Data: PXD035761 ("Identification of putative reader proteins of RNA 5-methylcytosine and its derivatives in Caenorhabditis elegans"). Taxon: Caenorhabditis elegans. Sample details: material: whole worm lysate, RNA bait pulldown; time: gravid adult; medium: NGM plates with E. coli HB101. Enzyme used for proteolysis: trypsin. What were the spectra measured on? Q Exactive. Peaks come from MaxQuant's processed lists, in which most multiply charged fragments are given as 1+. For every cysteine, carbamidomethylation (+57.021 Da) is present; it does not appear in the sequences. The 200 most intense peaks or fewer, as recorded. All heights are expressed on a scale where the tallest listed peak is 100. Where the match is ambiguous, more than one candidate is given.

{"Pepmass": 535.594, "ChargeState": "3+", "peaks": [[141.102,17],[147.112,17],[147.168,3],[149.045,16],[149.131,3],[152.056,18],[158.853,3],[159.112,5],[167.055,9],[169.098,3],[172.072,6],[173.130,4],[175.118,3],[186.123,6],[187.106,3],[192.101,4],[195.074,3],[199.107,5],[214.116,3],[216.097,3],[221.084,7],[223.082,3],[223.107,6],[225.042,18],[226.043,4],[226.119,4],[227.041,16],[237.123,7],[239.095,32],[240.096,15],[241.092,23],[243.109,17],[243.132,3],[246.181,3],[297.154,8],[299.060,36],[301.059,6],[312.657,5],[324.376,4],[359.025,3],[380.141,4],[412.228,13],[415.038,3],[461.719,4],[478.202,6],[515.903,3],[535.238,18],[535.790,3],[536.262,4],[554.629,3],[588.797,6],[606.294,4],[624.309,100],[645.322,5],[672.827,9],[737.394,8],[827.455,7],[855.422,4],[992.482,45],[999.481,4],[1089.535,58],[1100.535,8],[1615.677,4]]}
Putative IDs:
1. AGNVYTDFIPDHQK (confidence 99%)
Elemental formula: C72H105N19O23
Matched intensity: 29%
Protein: Methylcrotonoyl-CoA carboxylase subunit alpha, mitochondrial (mccc-1, O45430)
Protein positions: 449-462
Organism: Caenorhabditis elegans
Observed mass: 1603.760 Da
Explained peaks: {"147.112": "y1+", "243.109": "b3+", "312.657": "y5++", "380.141": "internal-YTD", "412.228": "y3+", "478.202": "internal-PDHQ", "606.294": "b6+", "624.309": "y5+", "672.827": "y11-H2O++", "737.394": "y6+", "999.481": "y8+", "1100.535": "y9+"}